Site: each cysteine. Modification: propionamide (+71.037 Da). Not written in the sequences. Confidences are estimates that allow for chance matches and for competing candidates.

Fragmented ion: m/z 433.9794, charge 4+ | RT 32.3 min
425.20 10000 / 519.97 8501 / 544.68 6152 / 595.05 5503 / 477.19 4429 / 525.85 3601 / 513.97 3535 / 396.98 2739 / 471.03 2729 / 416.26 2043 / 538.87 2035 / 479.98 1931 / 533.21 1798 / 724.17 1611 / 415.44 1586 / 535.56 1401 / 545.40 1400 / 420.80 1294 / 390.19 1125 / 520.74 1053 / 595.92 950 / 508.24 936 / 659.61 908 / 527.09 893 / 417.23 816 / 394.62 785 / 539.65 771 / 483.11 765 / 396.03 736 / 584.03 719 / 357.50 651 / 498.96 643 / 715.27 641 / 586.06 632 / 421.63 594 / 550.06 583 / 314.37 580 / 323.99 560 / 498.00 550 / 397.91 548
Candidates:
* TGQEETEELKKELAK [0.99]
Theoretical neutral mass: 1731.8891 Da
Error: -0.3 ppm
Bonds covered: 7 of 14
Neutral mass: 1731.888 Da
Order taken from the database: T1-G2, T6-E7, L9-K11, E12-K15
Peaks accounted for:
415.44,y(7)++
416.26,b(4)
425.20,b(11)+++
479.98,y(8)++
525.85,y(13)+++
544.68,y(9)++ or y(14)+++
545.40,b(5)
595.05,y(10)++
659.61,y(11)++
724.17,y(12)++

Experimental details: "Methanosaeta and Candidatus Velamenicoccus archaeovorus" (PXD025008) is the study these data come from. Recorded for this sample: run type: fraction series; organism: Methanosaeta and Candidatus Velamenicoccus archaeovorus (enrichment culture); material: cells; medium: methanogenic medium with limonene as carbon source; fraction: gel slice 01. Proteins were cut into peptides with trypsin. The fragmentation method was CID, and the measurements were made on LTQ Orbitrap Velos. Fragment tolerance: 0.5 m/z.